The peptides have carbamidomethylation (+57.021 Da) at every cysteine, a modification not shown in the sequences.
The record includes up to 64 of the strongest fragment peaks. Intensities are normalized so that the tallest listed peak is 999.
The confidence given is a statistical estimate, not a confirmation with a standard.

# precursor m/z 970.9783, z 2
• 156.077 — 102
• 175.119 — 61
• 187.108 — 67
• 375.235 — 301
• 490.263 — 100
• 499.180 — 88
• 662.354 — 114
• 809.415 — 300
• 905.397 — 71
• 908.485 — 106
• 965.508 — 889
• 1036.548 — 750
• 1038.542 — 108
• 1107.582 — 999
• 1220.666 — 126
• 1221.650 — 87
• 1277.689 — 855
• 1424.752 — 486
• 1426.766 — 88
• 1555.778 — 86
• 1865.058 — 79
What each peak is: 175.119 (y1) | 375.235 (y3) | 490.263 (y4) | 499.180 (b5-H2O) | 662.354 (y6) | 809.415 (y7) | 905.397 (b9) | 908.485 (y8) | 965.508 (y9) | 1036.548 (y10) | 1107.582 (y11) | 1220.666 (y12) | 1277.689 (y13) | 1424.752 (y14)
Sequences that fit:
#1 ANDSEFGLAAGVFTADLSR (very strong, 99%)
PTMs: none | Intensity explained: 89% | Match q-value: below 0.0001 | Source protein: Betaine aldehyde dehydrogenase (betB, Q57EI0) | Location: 405-423 | Protein's organism: Brucella abortus | Stretches of unproven order: A1-E5, T14-A15, L17-S18

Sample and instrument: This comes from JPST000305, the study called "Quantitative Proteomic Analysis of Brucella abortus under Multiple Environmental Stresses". Organism(s): Brucella abortus. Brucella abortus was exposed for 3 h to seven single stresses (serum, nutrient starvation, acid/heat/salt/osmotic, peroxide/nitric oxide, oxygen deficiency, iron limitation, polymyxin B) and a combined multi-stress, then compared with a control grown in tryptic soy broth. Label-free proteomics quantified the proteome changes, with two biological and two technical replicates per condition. Recorded for this sample: strain: 104-M; material: cells. Digest: trypsin. The measurements were made on Q Exactive.